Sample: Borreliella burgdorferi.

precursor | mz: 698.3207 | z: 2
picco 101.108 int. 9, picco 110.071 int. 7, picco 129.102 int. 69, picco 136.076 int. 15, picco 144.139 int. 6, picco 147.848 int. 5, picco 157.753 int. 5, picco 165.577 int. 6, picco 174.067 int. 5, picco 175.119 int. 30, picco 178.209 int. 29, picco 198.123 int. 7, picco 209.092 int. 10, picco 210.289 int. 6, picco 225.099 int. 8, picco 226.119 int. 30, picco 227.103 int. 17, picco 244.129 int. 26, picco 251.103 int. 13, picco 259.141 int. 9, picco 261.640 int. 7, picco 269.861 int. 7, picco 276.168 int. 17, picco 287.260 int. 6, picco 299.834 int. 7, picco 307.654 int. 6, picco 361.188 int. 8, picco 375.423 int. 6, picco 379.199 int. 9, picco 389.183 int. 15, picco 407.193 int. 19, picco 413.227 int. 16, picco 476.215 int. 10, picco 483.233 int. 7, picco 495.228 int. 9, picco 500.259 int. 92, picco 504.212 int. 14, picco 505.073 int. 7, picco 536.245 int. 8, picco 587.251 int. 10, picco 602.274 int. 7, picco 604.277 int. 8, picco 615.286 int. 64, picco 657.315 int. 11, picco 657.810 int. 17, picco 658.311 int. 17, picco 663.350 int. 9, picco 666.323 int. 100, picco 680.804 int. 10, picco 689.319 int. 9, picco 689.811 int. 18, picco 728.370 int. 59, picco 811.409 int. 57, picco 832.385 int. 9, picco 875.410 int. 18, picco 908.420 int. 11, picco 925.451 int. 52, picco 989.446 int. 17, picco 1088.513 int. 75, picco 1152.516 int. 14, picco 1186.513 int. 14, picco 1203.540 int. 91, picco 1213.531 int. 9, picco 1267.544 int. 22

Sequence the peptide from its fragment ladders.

Given a precursor m/z of 698.3207 and a charge of 2+, the neutral mass equals 1394.627 Da.

From the C-terminus, the y series, with water plus one proton (19.018) as its origin:
y1 175.119: +156.101 = R
y2 276.168: +101.049 = T
y3 413.227: +137.059 = H
y4 500.259: +87.032 = S
y5 615.286: +115.027 = D
y6 728.370: +113.084 = L/I
y7 875.410: +147.040 = M(+15.99)
y8 989.446: +114.036 = N
y9 1152.516: +163.070 = Y
y10 1267.544: +115.028 = D
What is left from the last y ion to MH+: 128.09 = K

b series read N-terminus first; origin at a proton (1.007):
b2 244.129: +243.122 = a mass that would fit D + K, or R + S
b3 407.193: +163.064 = Y

The peptide in the match is KDYNM[+15.9949]IDSHTR, at 1394.625 Da by calculation. The steps do not tell L from I, so the letters chosen there are not shown by the ladders.

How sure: 99%
Peak assignments: 666.32: precursor-CH4SO++ | 500.26: y4 | 1203.54: y10-CH4SO | 1088.51: y9-CH4SO | 615.29: y5 | 728.37: y6 | 811.41: y7-CH4SO | 925.45: y8-CH4SO | 226.12: b2-H2O | 175.12: y1 | 244.13: b2 | 1267.54: y10 | 407.19: b3 | 875.41: y7 | 689.81: precursor-NH3++ | 276.17: y2 | 989.45: y8 | 227.10: b2-NH3 | 413.23: y3 | 389.18: b3-H2O | 136.08: Imm-Y | 1152.52: y9 | 504.21: b4-NH3 | 101.11: a1 | 379.20: a3 | 832.39: b7-CH4SO | 689.32: precursor-H2O++ | 495.23: y8++ | 259.14: y2-NH3 | 604.28: b5-CH4SO | 225.10: int SH | 483.23: y4-NH3 | 110.07: Imm-H